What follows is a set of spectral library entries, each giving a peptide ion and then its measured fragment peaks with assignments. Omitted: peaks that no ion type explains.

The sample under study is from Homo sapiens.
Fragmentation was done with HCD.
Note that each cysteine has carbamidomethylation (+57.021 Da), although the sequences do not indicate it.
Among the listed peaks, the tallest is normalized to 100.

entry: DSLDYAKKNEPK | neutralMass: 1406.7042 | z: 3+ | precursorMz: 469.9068
- 102.055|27 [imm. E]
- 129.102|100 [y1-H2O]
- 130.086|9 [y1-NH3]
- 136.075|42 [imm. Y]
- 147.112|19 [y1]
- 175.071|45 [a2]
- 187.107|10 [y3^2+]
- 203.065|17 [b2]
- 244.164|39 [y2]
- 407.740|8 [y7^2+]
- 480.268|7 [y8-H2O^2+]
- 489.273|30 [y8^2+]
- 537.780|5 [y9-H2O^2+]
- 546.785|36 [y9^2+]
- 603.328|21 [y10^2+]
- 615.341|11 [y5]
- 646.841|11 [y11^2+]
- 743.431|8 [y6]
- 814.471|7 [y7]
Certainty: 99%

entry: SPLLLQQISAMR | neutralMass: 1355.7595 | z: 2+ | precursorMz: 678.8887
- 157.098|8 [a2]
- 175.120|9 [y1]
- 183.113|3 [int. IS-H2O]
- 183.149|10 [int. PL-CO]
- 185.093|27 [b2]
- 199.182|4 [int. LL-CO]
- 201.124|5 [int. IS]
- 211.145|21 [int. PL]
- 227.175|4 [int. LL]
- 280.168|18 [b3-H2O]
- 298.177|59 [b3]
- 324.229|10 [int. PLL]
- 377.199|6 [y3]
- 383.267|18 [a4]
- 393.254|7 [b4-H2O]
- 411.262|25 [b4]
- 464.232|23 [y4]
- 524.347|5 [b5]
- 577.313|18 [y5]
- 705.373|44 [y6]
- 815.426|17 [y7-H2O]
- 833.437|63 [y7]
- 946.517|100 [y8]
- 1059.604|40 [y9]
Certainty: 99%

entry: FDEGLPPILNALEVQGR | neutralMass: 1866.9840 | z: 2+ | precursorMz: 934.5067
- 102.055|4 [imm. E]
- 120.081|30 [imm. F]
- 175.119|2 [y1]
- 183.149|7 [int. LP-CO]
- 187.070|3 [int. EG]
- 211.144|6 [int. LP]
- 217.081|2 [int. DE-CO]
- 235.108|6 [a2]
- 245.076|2 [int. DE]
- 263.103|12 [b2]
- 302.098|12 [int. DEG]
- 308.196|5 [int. LPP]
- 415.183|6 [int. DEGL]
- 421.280|5 [int. LPPI]
- 449.166|9 [b4]
- 459.266|6 [y4]
- 588.308|4 [y5]
- 605.354|9 [y11^2+]
- 653.876|100 [y12^2+]
- 701.387|5 [y6]
- 772.430|5 [y7]
- 886.470|10 [y8]
- 999.555|14 [y9]
- 1112.635|5 [y10]
- 1209.687|15 [y11]
- 1289.726|5 [y12-NH3]
- 1306.746|95 [y12]
Certainty: 90%

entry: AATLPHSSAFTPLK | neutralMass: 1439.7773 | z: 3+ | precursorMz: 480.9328
- 110.071|17 [imm. H]
- 115.087|56 [a2]
- 120.081|14 [imm. F]
- 129.102|22 [y1-H2O]
- 130.086|13 [y1-NH3]
- 143.081|29 [b2]
- 145.097|2 [int. AT-CO]
- 147.113|23 [y1]
- 173.092|3 [int. AT]
- 183.149|9 [int. LP-CO]
- 187.144|33 [int. TL-CO]
- 197.128|6 [int. TL-H2O]
- 207.124|10 [int. PH-CO]
- 211.144|8 [int. LP]
- 215.139|9 [int. TL]
- 225.098|2 [int. HS]
- 226.118|7 [b3-H2O]
- 235.119|54 [int. PH]
- 244.129|8 [b3]
- 260.197|4 [y2]
- 287.161|4 [b6-H2O^2+]
- 357.248|38 [y3]
- 458.296|7 [y4]
- 485.259|10 [y9-H2O^2+]
- 494.268|31 [y9^2+]
- 533.786|33 [y10-H2O^2+]
- 542.792|100 [y10^2+]
- 605.363|3 [y5]
- 649.859|4 [y12^2+]
- 685.373|3 [y13^2+]
- 685.876|4 [y13^2+ isotope]
- 763.429|16 [y7]
- 832.455|7 [y8-H2O]
- 833.446|2 [y8-NH3]
- 850.465|56 [y8]
- 987.517|14 [y9]
- 1084.575|26 [y10]
Certainty: 99%